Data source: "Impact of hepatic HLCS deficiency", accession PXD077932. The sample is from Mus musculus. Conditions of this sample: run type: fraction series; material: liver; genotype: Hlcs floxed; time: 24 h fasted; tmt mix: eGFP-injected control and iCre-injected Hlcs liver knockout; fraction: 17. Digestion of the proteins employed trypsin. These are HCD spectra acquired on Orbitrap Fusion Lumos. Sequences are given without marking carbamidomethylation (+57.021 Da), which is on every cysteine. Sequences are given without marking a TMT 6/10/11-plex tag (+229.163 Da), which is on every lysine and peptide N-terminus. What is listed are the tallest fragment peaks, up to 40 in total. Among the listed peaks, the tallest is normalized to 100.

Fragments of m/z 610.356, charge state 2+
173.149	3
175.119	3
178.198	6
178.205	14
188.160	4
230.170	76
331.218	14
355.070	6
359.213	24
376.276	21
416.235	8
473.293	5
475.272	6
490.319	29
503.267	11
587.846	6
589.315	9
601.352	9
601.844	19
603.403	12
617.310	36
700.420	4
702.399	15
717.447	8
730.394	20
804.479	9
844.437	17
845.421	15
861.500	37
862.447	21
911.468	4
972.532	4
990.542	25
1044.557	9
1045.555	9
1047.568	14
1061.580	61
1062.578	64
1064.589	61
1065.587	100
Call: EGSNINK
Assignment confidence: high
Modified residues: only the fixed ones
Calculated mass: 1218.6974 Da
Neutral mass: 1218.697 Da
Residues the ladder does not order: none
Fragment ions:
y(1)	376.276
y(2)	490.319
y(3)	603.403
y(4)	717.447
y(5)	804.479
y(6)	861.500
b(1)	359.213
b(2)	416.235
b(3)	503.267
b(4)	617.310
b(5)	730.394
b(6)	844.437
y(2)-NH3	473.293
y(4)-NH3	700.420
a(1)	331.218
a(3)	475.272
a(4)	589.315
a(5)	702.399
precursor-H2O++	601.352
precursor-NH3++	601.844
intact tag	230.170